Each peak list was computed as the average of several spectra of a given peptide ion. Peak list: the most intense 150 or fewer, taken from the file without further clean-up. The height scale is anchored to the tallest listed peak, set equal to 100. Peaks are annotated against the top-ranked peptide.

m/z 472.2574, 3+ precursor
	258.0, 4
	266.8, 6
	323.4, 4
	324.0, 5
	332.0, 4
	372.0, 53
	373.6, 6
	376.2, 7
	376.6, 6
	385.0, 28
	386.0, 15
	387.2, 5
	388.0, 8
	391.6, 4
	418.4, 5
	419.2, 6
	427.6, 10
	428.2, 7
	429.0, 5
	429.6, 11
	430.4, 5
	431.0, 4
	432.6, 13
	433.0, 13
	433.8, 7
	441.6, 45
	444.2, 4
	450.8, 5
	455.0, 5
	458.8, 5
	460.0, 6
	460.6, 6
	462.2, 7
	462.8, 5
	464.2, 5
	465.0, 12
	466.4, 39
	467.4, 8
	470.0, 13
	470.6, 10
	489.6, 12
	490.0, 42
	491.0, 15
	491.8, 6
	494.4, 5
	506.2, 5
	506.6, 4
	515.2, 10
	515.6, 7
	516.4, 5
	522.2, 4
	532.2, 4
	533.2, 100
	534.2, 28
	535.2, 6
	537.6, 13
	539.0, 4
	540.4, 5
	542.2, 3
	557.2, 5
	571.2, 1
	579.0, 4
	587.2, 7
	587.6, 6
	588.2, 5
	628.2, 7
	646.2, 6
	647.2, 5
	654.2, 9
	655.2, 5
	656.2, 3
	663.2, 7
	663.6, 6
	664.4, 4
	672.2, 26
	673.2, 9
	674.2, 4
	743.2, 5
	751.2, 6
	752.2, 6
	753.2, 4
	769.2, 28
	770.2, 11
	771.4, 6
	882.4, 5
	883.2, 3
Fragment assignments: y3 +PAA = 258.0 | y5 +FK = 533.2 | y6 +L = 646.2 | y7²⁺ +P = 372.0 | y8²⁺ +D = 429.6 | y10²⁺ +SE = 537.6 | b4 = 428.2 | b5 +E = 557.2 | b6 +D = 672.2 | b7 +P = 769.2 | b7²⁺ = 385.0 | b8 +L = 882.4 | b8²⁺ = 441.6 | b8-H2O²⁺ = 432.6 | b9²⁺ or y5-H2O = 515.2 | b6-H2O or b12-H2O²⁺ = 654.2 | p-H2O³⁺ = 466.4 | y5 M+1 = 534.2 | b6 M+1 = 673.2 | b7 M+1 = 770.2
Top hit: QIVSEDPLFKPAA
Posterior probability: 99%
Chemical formula: C65H103N15O20
Calculated mass: 1413.7504 Da
Intensity explained: 51%
Bond coverage: 7 of 12
Stretches of unproven order: Q1-V3, F9-K10, P11-A13

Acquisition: The sample was prepared from Danio rerio. Fragmentation type: CID. Fragment m/z values are accurate only to about 0.5.